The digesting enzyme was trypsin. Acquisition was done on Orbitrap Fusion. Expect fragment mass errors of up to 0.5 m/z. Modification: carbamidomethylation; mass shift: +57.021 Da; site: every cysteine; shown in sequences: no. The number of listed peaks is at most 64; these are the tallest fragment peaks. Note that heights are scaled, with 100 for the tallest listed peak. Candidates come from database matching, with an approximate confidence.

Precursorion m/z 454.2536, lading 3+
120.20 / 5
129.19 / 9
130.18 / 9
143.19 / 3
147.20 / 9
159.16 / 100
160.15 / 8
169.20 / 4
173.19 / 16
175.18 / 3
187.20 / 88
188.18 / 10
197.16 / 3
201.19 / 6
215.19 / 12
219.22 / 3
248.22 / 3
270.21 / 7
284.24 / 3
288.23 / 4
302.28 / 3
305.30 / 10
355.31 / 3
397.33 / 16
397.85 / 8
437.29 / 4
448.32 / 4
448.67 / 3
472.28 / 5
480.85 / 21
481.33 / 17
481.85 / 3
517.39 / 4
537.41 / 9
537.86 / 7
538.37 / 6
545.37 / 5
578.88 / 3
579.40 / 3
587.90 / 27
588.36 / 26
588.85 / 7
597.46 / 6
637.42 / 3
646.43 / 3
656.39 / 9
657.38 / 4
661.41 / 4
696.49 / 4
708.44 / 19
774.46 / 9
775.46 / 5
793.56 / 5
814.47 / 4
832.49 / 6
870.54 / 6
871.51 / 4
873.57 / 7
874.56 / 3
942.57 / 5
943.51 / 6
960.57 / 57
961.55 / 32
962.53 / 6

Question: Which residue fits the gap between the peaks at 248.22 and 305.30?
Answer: For a gap of 57.08, the match is glycine (G), with residue mass 57.02.

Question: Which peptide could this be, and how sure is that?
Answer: SVTISVTRPDGTK, 99%

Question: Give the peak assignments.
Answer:
147.20  y1
248.22  y2
305.30  y3
517.39  y5
774.46  y7
873.57  y8
437.29  y8++
960.57  y9
480.85  y9++
537.41  y10++
587.90  y11++
637.42  y12++
187.20  b2
129.19  y1-H2O
656.39  y6-NH3
942.57  y9-H2O
169.20  b2-H2O
270.21  b3-H2O
159.16  a2
657.38  y6-NH3 isotope
775.46  y7 isotope
874.56  y8 isotope
961.55  y9 isotope

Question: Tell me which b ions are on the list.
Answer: b2.

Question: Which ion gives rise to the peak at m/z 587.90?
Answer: Identity of m/z 587.90: y11++ - the last 11 residues (TISVTRPDGTK), charge 2+.

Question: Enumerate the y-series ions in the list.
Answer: y1, y2, y3, y5, y7, y8, y9, y10, y11 and y12.